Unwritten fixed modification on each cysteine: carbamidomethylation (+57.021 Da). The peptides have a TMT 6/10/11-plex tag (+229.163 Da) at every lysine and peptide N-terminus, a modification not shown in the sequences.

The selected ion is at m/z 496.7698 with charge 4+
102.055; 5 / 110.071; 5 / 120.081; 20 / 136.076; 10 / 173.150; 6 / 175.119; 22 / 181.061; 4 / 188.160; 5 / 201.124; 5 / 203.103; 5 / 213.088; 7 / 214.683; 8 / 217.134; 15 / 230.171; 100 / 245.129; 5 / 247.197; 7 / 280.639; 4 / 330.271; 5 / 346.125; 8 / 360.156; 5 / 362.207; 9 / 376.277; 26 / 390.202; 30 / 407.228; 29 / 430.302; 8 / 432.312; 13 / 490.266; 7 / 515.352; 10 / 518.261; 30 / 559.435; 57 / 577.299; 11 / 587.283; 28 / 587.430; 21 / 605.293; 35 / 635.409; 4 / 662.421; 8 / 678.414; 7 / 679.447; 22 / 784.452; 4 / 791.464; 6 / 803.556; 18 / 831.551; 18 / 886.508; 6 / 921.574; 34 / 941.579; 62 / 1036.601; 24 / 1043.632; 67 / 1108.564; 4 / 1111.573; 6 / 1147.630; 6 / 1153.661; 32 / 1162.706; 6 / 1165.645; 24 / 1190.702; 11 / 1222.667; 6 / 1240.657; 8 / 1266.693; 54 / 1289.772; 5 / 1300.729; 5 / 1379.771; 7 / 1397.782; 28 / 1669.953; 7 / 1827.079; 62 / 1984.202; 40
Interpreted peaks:
| m/z | ion |
|---|---|
| 376.277 | y1 +K |
| 679.447 | y3 +FR |
| 921.574 | y5 +LE |
| 1036.601 | y6 +D |
| 1165.645 | y7 +E |
| 1266.693 | y8 +T |
| 1379.771 | y9 +L |
| 390.202 | b1 +C |
| 518.261 | b2 +Q |
| 605.293 | b3 +S |
| 515.352 | y2-NH3 |
| 662.421 | y3-NH3 |
| 791.464 | y4-NH3 |
| 1147.630 | y7-H2O |
| 587.283 | b3-H2O |
| 362.207 | a1 |
| 490.266 | a2 |
| 577.299 | a3 |
| 346.125 | int TED |
| 102.055 | immonium E |
| 120.081 | immonium F |
| 230.171 | whole tag |
Top candidate: CQSLTEDLEFRK (confidence 0.99)
Chemical formula: C80[13C]8H144N20[15N]2O27S
Theoretical neutral mass: 1983.0501 Da
Precursor mass error: -0.0 ppm
Taxon: Homo sapiens
Neutral mass: 1983.050 Da
Order not shown by the fragments: L8-E9, F10-R11

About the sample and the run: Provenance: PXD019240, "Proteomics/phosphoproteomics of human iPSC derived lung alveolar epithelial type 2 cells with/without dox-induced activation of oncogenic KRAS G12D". The biological source of the sample is Homo sapiens. Recorded for this sample: strain: iPSC line with NKX2-1 GFP and SFTPC tdTomato reporters; material: iPSC-derived alveolar epithelial type 2 cells; genotype: doxycycline-inducible KRAS G12D in AAVS1; extract: whole proteome; tmt mix: doxycycline vs vehicle. Proteolysis was carried out with trypsin. Instrument = Q Exactive HF-X. Multiply charged fragments may be listed at their singly charged m/z, since the data were charge-deconvoluted.